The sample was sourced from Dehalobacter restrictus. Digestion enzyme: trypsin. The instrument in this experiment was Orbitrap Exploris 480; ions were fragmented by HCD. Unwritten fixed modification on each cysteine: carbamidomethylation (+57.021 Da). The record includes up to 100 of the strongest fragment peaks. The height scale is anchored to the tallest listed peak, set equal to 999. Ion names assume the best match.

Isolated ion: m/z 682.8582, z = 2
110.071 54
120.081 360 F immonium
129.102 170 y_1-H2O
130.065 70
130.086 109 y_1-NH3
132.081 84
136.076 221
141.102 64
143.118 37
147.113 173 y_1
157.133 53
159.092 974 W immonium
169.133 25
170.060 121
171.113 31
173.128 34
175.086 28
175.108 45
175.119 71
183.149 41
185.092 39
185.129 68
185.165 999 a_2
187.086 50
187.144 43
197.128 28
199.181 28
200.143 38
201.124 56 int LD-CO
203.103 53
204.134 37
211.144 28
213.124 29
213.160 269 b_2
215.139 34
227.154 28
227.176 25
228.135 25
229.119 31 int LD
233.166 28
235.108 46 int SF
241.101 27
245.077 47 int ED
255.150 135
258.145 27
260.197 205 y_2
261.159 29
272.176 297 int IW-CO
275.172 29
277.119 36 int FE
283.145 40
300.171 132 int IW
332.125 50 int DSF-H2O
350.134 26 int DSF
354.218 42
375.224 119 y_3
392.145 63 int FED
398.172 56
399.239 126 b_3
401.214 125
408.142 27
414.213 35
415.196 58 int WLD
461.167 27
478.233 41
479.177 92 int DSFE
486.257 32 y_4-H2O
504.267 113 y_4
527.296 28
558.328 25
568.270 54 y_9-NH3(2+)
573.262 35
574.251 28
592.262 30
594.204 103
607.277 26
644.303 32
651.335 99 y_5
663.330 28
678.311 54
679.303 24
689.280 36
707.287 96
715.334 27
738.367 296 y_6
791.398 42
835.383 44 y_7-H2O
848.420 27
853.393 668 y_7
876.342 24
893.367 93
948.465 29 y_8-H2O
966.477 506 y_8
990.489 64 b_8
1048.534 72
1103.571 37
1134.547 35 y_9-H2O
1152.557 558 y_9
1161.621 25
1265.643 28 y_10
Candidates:
* VIWLDSFEDLK (0.99)
Mods: none; Molecular formula: C65H97N13O19; Theoretical neutral mass: 1363.7024 Da; Precursor mass error: -0.4 ppm; Backbone bonds with an ion: 10 of 10; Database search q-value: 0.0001; From protein: Uncharacterized protein (GQ588_02125, A0A857DFE8); Taxon: Dehalobacter restrictus; Observed mass: 1363.702 Da